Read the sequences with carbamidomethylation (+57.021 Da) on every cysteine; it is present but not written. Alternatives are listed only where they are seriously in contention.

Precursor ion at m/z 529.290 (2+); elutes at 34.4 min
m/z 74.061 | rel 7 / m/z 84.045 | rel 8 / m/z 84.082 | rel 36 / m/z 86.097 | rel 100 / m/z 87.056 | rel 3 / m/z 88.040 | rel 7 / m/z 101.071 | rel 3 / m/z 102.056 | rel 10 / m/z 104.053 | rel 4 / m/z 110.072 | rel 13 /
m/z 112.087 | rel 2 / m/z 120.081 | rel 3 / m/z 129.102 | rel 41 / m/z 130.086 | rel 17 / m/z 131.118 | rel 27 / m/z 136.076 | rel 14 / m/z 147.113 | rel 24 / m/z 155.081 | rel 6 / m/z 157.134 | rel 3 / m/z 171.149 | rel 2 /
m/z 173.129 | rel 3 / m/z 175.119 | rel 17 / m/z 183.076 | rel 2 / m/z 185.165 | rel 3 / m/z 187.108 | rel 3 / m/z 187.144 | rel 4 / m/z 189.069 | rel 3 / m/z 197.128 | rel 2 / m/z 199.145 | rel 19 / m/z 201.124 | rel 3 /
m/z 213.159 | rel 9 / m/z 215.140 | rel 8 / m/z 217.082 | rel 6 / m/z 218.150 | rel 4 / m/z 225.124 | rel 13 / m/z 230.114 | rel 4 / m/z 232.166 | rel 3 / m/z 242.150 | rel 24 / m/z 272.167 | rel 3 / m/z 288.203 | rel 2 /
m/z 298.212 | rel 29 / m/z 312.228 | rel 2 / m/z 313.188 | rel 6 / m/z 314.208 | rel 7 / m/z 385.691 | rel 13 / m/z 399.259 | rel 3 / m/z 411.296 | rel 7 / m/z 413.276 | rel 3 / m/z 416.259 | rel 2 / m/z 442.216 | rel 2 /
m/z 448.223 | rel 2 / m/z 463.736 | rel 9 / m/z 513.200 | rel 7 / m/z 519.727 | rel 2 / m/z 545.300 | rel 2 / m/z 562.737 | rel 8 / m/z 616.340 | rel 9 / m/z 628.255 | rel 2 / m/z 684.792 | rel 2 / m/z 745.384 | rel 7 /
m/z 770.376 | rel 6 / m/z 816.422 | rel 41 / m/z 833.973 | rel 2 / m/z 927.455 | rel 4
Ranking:
#1 LQAEAQ[Deamidated]QLR	medium
#2 LQAEAQQ[Deamidated]LR	very low
Assigned peaks (first sequence):
- y1, 175.119
- y2, 288.203
- y3, 416.259
- y4, 545.300
- y5, 616.340
- y6, 745.384
- y7, 816.422
- b2, 242.150
- b3, 313.188
- b7, 770.376
- y8-NH3, 927.455
- y8-H2O++, 463.736
- b2-NH3, 225.124
- Imm-E-H2O, 84.045
- Imm-L/I, 86.097
- Imm-Q, 101.071
- Imm-E, 102.056
- Imm-R-NH3, 112.087

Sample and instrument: The origin of the sample is Homo sapiens. The sample: material: erythroid cells differentiated from umbilical cord blood; fraction: SCX fraction 3; method: label-free, Q Exactive. Proteolytic enzyme: trypsin. Fragment ions were generated by HCD.